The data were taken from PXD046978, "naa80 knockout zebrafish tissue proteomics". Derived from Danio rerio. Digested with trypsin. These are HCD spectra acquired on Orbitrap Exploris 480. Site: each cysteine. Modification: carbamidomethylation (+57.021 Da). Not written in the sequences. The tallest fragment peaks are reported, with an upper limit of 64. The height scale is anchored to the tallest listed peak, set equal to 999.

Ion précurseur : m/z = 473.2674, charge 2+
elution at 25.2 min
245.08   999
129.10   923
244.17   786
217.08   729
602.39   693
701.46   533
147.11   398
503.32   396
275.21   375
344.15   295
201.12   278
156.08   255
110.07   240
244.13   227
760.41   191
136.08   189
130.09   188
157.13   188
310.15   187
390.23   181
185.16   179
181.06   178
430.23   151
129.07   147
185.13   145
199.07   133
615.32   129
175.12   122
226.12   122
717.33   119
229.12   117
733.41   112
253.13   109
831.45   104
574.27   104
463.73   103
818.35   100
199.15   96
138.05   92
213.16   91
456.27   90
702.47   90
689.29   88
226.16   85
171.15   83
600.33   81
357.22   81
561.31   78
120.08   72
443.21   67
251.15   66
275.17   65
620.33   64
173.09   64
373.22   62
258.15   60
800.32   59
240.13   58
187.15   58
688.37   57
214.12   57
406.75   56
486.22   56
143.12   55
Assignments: y1 147.11 | y2 275.21 | y3 390.23 | y4 503.32 | y5 602.39 | y6 701.46 | b2 245.08 | b3 344.15 | b4 443.21 | y1-H2O 129.10 | y1-NH3 130.09 | y7-H2O^2 406.75 | a2 217.08 | int(LDK) 357.22
What it could be:
* DEVVLDKK, 0.99
Modified residues: none
Elemental formula: C41H72N10O15
Calculated mass: 944.5179 Da
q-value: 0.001
Protein match: Major histocompatibility complex class II DAA precursor (mhc2daa, Q1MTC7)
Species: Danio rerio
Precursor neutral mass: 944.520 Da